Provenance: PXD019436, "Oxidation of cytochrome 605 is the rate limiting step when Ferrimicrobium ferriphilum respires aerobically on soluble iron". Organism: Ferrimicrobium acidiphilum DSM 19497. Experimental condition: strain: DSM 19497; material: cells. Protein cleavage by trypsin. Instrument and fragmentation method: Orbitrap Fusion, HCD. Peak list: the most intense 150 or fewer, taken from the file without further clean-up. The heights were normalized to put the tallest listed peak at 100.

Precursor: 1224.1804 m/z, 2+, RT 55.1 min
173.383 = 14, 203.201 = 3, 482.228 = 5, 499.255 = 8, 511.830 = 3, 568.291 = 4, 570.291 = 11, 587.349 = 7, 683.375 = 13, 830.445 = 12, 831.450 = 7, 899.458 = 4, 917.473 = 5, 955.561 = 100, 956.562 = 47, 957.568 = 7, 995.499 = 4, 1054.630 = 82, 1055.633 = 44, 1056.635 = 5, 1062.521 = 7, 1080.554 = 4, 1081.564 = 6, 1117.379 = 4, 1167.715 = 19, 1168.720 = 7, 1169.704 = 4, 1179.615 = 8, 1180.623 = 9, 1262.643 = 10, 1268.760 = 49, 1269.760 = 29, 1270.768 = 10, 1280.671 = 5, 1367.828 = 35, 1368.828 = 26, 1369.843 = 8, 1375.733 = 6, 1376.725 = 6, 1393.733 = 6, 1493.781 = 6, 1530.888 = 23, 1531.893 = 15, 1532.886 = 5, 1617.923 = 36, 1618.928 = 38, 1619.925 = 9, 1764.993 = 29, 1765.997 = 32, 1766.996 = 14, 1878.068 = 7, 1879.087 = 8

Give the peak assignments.
m/z 587.349: y5+
m/z 955.561: y9+
m/z 1054.630: y10+
m/z 1167.715: y11+
m/z 1268.760: y12+
m/z 1367.828: y13+
m/z 1530.888: y14+
m/z 1617.923: y15+
m/z 1764.993: y16+
m/z 1878.068: y17+
m/z 499.255: b5+
m/z 570.291: b6+
m/z 683.375: b7+
m/z 830.445: b8+
m/z 917.473: b9+
m/z 1080.554: b10+
m/z 1179.615: b11+
m/z 1280.671: b12+
m/z 1393.733: b13+
m/z 482.228: b5-NH3+
m/z 899.458: b9-H2O+
m/z 1062.521: b10-H2O+
m/z 1262.643: b12-H2O+
m/z 1375.733: b13-H2O+
m/z 1376.725: b13-NH3+
m/z 831.450: b8+ iso1
m/z 956.562: y9+ iso1
m/z 957.568: y9+ iso2
m/z 1055.633: y10+ iso1
m/z 1056.635: y10+ iso2
m/z 1168.720: y11+ iso1
m/z 1180.623: b11+ iso1
m/z 1269.760: y12+ iso1
m/z 1270.768: y12+ iso2
m/z 1368.828: y13+ iso1
m/z 1369.843: y13+ iso2
m/z 1531.893: y14+ iso1
m/z 1532.886: y14+ iso2
m/z 1618.928: y15+ iso1
m/z 1619.925: y15+ iso2
m/z 1765.997: y16+ iso1
m/z 1766.996: y16+ iso2
m/z 1879.087: y17+ iso1

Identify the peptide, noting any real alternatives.
AIAQDALFSYVTIVPSAIGELIR, probability 0.99